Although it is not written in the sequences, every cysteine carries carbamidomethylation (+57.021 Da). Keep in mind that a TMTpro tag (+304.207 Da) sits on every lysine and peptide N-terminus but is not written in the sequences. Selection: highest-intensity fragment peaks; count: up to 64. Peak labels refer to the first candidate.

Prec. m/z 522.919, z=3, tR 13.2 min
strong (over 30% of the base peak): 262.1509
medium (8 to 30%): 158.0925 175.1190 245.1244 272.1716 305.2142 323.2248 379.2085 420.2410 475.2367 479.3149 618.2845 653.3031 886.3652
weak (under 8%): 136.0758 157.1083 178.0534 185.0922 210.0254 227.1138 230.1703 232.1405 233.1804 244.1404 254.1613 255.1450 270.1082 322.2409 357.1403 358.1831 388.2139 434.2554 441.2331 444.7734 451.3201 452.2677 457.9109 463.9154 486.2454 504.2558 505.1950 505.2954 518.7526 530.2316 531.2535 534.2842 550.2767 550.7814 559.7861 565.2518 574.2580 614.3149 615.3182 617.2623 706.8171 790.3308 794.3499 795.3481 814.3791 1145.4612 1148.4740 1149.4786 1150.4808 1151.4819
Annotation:
175.1190: y(1) +R
262.1509: y(2) +S
531.2535: y(5) +PGD
618.2845: y(6) +S
790.3308: y(8) +GD
574.2580: y(12)++
420.2410: b(1) +D
534.2842: b(3) +GG
475.2367: b(7)++
518.7526: b(8)++ +S
653.3031: b(11)++ +PGD
157.1083: y(1)-H2O
158.0925: y(1)-NH3
244.1404: y(2)-H2O
245.1244: y(2)-NH3
565.2518: y(12)-H2O++
185.0922: int. SP
270.1082: int. PGD
357.1403: int. GDSP
358.1831: int. GGSR
305.2142: tag ion
Peptide call: DGGSRGDSPGDSR [near certain, 99%]
Mods: only the fixed ones; Elemental formula: C54[13C]7H100N20[15N]2O26; Calculated mass: 1565.7355 Da; Explained intensity: 54%; Bond coverage: 7 of 12; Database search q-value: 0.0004; Precursor neutral mass: 1565.735 Da; Order taken from the database: S4-R5, G6-D7, P9-D11

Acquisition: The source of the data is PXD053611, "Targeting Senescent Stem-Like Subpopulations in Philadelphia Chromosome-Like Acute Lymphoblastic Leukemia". The sample analysed here came from Mus musculus. Recorded for this sample: run type: fraction series; material: leukemia cells from xenograft; health: CRLF2-rearranged Ph-like B-cell acute lymphoblastic leukemia; treatment: ruxolitinib in vivo; extract: TiO2 phosphopeptide enrichment; mixed channels: ruxolitinib 0, 3, 7, 28, 56 days in two xenograft models; fraction: 16. Digestion was done with trypsin. Fragmentation by HCD; spectra measured on Q Exactive HF.